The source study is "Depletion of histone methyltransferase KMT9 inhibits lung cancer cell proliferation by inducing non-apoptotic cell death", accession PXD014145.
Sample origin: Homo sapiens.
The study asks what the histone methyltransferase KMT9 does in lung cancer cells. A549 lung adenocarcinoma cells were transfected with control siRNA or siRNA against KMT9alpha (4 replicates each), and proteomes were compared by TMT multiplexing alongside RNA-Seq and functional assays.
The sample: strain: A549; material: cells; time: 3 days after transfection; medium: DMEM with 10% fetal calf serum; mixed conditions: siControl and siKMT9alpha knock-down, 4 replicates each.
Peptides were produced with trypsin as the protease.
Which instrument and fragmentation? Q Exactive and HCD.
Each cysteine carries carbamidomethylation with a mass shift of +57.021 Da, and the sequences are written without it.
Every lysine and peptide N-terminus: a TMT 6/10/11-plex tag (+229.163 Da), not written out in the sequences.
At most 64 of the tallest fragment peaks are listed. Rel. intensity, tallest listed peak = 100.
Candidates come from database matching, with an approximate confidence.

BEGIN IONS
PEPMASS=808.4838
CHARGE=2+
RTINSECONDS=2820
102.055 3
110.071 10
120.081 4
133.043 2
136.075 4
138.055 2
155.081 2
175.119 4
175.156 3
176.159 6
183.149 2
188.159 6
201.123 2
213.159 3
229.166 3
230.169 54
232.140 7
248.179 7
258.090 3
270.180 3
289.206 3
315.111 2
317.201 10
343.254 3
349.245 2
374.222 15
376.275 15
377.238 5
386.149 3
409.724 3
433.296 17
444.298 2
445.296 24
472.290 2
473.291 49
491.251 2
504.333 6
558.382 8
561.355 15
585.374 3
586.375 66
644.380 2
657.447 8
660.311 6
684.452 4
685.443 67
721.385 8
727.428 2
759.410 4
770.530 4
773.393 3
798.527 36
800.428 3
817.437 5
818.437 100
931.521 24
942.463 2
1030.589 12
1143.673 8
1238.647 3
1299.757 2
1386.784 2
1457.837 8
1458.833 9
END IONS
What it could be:
1. SGVIVLPCGAGK - near certain
Mods: only the fixed ones; Molecular formula: C66[13C]8H128N16[15N]2O19S; Theoretical neutral mass: 1614.9533 Da; Backbone bonds with an ion: 11 of 11; Source protein: General transcription and DNA repair factor IIH helicase/translocase subunit XPB (ERCC3, P19447); Protein's organism: Homo sapiens; Neutral mass: 1614.953 Da; Order not shown by the fragments: none
Ion assignments: immonium C(cam) (133.043), int VI (213.159), cleaved tag (230.169), int PC (258.090), int GVI (270.180), a1 (289.206), int PCG (315.111), b1 (317.201), b2 (374.222), y1 (376.275), int PCGA (386.149), y6++ (409.724), y2 (433.296), a3 (445.296), b3 (473.291), y3 (504.333), a4 (558.382), y4 (561.355), b4 (586.375), a5 (657.447), b5 (685.443), y5 (721.385), a6 (770.530), b6 (798.527), y6 (818.437), y7 (931.521), y8 (1030.589), y9 (1143.673), y11 (1299.757)